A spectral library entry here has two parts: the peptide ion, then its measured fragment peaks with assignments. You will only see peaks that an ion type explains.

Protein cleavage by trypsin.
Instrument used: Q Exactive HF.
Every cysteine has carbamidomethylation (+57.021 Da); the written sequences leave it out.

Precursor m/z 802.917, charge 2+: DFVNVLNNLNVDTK
  129.102	40.22 "y1-H2O+"
  235.108	76.15 "a2+"
  248.160	22.72 "y2+"
  263.102	86.28 "b2+"
  362.170	33.23 "b3+"
  363.187	21.67 "y3+"
  462.255	15.54 "y4+"
  476.213	36.15 "b4+"
  575.281	22.36 "b5+"
  576.295	20.85 "y5+"
  917.470	55.34 "y8+"
  1030.550	100.00 "y9+"
  1129.620	20.57 "y10+"
  1226.633	15.21 "y11-NH3+"
  1243.660	19.31 "y11+"
Match probability: 99%

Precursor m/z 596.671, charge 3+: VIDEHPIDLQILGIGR
  185.164	33.13 "a2+"
  213.159	10.30 "b2+"
  215.113	6.02 "y2-NH3+"
  232.140	8.88 "y2+"
  345.223	9.66 "y3+"
  382.134	13.32 "DEH internal"
  402.244	100.00 "y4+"
  460.227	6.25 "b8++"
  515.328	85.35 "y5+"
  580.799	7.04 "b10++"
  594.285	13.89 "b5+"
  628.411	45.97 "y6+"
  756.467	9.70 "y7+"
  788.426	13.06 "y14++"
  804.421	5.99 "b7+"
  844.966	7.46 "y15++"
  919.448	30.81 "b8+"
  1032.531	18.21 "b9+"
  1160.589	49.24 "b10+"
  1194.715	20.57 "y11+"
  1273.673	9.39 "b11+"
Match probability: 99%